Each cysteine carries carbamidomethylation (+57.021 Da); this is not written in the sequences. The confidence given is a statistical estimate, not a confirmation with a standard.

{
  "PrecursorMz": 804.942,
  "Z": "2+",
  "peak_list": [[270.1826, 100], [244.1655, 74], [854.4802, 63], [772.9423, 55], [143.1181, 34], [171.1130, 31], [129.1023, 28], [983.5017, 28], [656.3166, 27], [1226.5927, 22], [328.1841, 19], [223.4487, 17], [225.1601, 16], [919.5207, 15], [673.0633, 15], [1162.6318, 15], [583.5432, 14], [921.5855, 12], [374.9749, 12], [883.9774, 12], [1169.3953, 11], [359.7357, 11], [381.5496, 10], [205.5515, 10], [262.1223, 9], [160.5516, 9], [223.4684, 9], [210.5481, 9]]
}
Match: GIVLDKEVVHAGM[Oxidation]PK
Certainty: 90%
Modified residues: oxidation on M13 | Matched intensity: 55% | Backbone bonds with an ion: 5 of 14 | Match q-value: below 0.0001 | Protein: Archaeal thermosome (ths5, A0A060HJE7) | Protein positions: 223-237 | Neutral mass: 1607.869 Da | Residues whose order the peaks leave open: G1-I2, L4-K6, E7-V9, H10-M13, P14-K15
Matched peaks:
ion	m/z
y1-H2O	129.10
a2	143.12
b2	171.11
y2	244.17
b3	270.18
y6	656.32
precursor-CH4SO++	772.94
y9	983.50

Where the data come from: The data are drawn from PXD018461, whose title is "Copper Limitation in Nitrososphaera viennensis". Sampled organism(s): Nitrososphaera viennensis EN76. Sample details: strain: EN76; material: cells; treatment: copper limitation (TETA chelator); time: 13 days; extract: TRIzol protein extract. Digestion enzyme: trypsin. Instrument used: Q Exactive Plus. Note that fragments of known charge are reported as if singly charged.